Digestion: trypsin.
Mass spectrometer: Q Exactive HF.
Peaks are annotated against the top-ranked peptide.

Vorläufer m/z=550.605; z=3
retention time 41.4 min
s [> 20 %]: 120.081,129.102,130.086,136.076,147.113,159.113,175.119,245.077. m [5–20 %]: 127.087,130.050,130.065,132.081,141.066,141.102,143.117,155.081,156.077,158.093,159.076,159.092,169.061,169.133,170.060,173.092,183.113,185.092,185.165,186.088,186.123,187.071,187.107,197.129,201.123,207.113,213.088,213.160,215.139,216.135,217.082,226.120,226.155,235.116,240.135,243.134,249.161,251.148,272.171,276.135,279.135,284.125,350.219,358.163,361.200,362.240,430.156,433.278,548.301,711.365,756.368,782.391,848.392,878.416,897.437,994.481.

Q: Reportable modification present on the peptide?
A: Nope.

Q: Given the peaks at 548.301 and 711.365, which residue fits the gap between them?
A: A residue mass of 163.063, that of tyrosine (Y), matches the observed gap of 163.064.

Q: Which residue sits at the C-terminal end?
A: Lysine, i.e. K.

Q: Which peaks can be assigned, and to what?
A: 147.11 [y1]; 362.24 [y3]; 433.28 [y4]; 548.30 [y5]; 711.37 [y6]; 782.39 [y7]; 897.44 [y8]; 994.48 [y9]; 186.09 [b2]; 430.16 [b4]; 129.10 [y1-H2O]; 130.09 [y1-NH3]; 169.06 [b2-NH3]; 158.09 [a2]; 284.13 [int PDA]; 358.16 [int DEI]; 136.08 [Y immonium]

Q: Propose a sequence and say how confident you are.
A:
1. NADEIIPDAYDASKK | 0.99

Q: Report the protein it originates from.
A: Catalase-peroxidase (katG, Q7Z7W6, Aspergillus fumigatus), residues 370 to 384.

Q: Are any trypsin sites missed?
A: 1 left uncut: after K14.